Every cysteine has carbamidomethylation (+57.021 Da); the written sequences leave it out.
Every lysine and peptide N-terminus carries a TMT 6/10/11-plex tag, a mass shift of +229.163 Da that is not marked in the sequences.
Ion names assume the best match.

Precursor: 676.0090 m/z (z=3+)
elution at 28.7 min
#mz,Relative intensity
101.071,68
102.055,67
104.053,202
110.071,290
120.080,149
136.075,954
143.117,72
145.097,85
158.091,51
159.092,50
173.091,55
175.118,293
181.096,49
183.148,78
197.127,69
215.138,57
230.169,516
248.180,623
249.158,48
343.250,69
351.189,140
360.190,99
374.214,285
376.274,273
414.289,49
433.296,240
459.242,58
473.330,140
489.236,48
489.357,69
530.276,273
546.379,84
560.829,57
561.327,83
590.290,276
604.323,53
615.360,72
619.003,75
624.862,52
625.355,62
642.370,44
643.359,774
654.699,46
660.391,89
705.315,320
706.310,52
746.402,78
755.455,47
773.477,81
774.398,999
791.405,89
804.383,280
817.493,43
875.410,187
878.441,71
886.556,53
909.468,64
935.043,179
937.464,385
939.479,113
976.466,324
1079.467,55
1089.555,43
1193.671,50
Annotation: 101.07 [Imm-Q] | 104.05 [Imm-M] | 136.08 [Imm-Y] | 145.10 [internal TA-CO] | 158.09 [y1-NH3+] | 173.09 [internal TA] | 175.12 [y1+] | 197.13 [internal IT-H2O] | 215.14 [internal IT] | 230.17 [intact tag] | 374.21 [y3+] | 459.24 [b2+] | 489.24 [y4+] | 530.28 [b3+] | 590.29 [y5+] | 625.36 [b4-H2O+] | 643.36 [b4+] | 705.32 [y6+] | 746.40 [a5+] | 774.40 [b5+] | 804.38 [y7+] | 909.47 [a6+] | 937.46 [b6+] | 976.47 [y9+] | 1089.56 [y10+]
Candidate: DNALMYITAVDTDQAR
Conf.: 0.99
Modifications: only the fixed ones; Formula: C83[13C]4H141N22[15N]O30S; Monoisotopic mass: 2025.0040 Da; Cleavages seen: 12 of 15; Protein's organism: Gallus gallus; Measured neutral mass: 2025.005 Da; Residues the ladder does not order: D1-N2, T8-A9, Q14-A15

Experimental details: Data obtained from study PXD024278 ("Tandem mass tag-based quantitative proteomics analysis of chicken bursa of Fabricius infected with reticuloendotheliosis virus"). Organism of origin: Gallus gallus. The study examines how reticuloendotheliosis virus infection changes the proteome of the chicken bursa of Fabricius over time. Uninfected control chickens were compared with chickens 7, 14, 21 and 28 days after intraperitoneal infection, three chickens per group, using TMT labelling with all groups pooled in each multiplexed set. Sample conditions: strain: specific-pathogen-free chicken; material: bursa of Fabricius; fraction: 8. Peptides were generated by digestion with trypsin. Note that the data were acquired on Q Exactive Plus with HCD fragmentation.